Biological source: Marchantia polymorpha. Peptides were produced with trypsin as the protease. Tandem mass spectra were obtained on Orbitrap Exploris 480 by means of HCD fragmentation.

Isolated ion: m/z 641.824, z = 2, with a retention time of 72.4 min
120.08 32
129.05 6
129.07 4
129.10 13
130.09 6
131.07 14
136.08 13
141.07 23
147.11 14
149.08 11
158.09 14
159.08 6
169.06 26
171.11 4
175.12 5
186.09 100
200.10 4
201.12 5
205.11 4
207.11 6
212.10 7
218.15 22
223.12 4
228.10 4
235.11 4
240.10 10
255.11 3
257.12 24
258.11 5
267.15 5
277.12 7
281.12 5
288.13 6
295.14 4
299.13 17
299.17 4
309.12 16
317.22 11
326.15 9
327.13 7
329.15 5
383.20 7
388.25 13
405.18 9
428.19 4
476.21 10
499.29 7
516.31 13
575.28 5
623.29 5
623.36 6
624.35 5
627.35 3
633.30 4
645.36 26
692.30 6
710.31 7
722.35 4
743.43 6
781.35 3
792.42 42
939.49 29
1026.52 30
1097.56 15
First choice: ANASFFEQAVAK, 99%
PTMs: none; Cleavages seen: 10 of 11; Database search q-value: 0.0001; From protein: 1-phosphatidylinositol-3-phosphate 5-kinase (AXG93_4324s1170, A0A176VZV8); Organism: Marchantia polymorpha; Residues whose order the peaks leave open: A1-N2
Assignments: 120.08 immonium F | 129.10 y1-18 | 130.09 y1-17 | 141.07 internal-AS-18 | 147.11 y1 | 158.09 a2 | 159.08 internal-AS | 169.06 b2-17 | 171.11 internal-AV | 186.09 b2 | 200.10 internal-QA | 201.12 y2-17 | 207.11 internal-SF-28 | 218.15 y2 | 235.11 internal-SF | 240.10 b3-17 | 257.12 b3 | 258.11 internal-EQ | 267.15 internal-FF-28 | 277.12 internal-FE | 295.14 internal-FF | 299.17 internal-QAV | 317.22 y3 | 326.15 b4-18 | 327.13 b4-17 | 329.15 internal-EQA | 388.25 y4 | 405.18 internal-FEQ | 476.21 internal-FEQA | 499.29 y5-17 | 516.31 y5 | 627.35 y6-18 | 645.36 y6 | 792.42 y7 | 939.49 y8 | 1026.52 y9 | 1097.56 y10